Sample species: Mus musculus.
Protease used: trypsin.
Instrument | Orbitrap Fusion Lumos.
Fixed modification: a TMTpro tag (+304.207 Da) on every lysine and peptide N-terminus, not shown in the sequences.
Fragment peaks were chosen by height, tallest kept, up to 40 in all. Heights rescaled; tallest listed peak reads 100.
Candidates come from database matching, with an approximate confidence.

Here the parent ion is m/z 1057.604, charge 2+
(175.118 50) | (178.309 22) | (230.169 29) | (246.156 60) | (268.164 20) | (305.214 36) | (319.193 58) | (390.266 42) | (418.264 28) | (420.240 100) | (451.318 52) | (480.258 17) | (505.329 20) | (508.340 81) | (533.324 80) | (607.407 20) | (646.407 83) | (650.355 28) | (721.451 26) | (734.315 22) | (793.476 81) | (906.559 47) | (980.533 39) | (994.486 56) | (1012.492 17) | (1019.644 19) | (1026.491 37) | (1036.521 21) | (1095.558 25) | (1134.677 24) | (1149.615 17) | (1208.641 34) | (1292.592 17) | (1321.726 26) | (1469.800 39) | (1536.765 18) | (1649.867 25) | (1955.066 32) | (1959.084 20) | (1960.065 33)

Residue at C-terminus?
Lysine (K).

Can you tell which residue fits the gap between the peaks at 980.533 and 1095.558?
The observed gap, 115.025, agrees with the residue mass of aspartate (D), 115.027.

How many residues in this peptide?
A total of 14 residues.

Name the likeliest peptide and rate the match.
DIIFLLDGSDNVGK
P(correct): 0.99
Other possibilities: none

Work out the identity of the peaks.
305.214: whole tag, 420.240: b(1), 451.318: y(1), 505.329: a(2), 508.340: y(2), 533.324: b(2), 607.407: y(3), 646.407: b(3), 721.451: y(4), 793.476: b(4), 906.559: b(5), 980.533: y(7), 1019.644: b(6), 1095.558: y(8), 1134.677: b(7), 1208.641: y(9), 1321.726: y(10)

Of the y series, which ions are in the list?
y1, y2, y3, y4, y7, y8, y9 and y10.

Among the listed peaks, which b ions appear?
b1, b2, b3, b4, b5, b6 and b7.

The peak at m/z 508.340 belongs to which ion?
m/z 508.340 represents y(2), namely the last 2 residues (GK), charge 1+.

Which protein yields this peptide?
Collagen alpha-3(VI) chain (Col6a3, E9PWQ3), residues 638 to 651.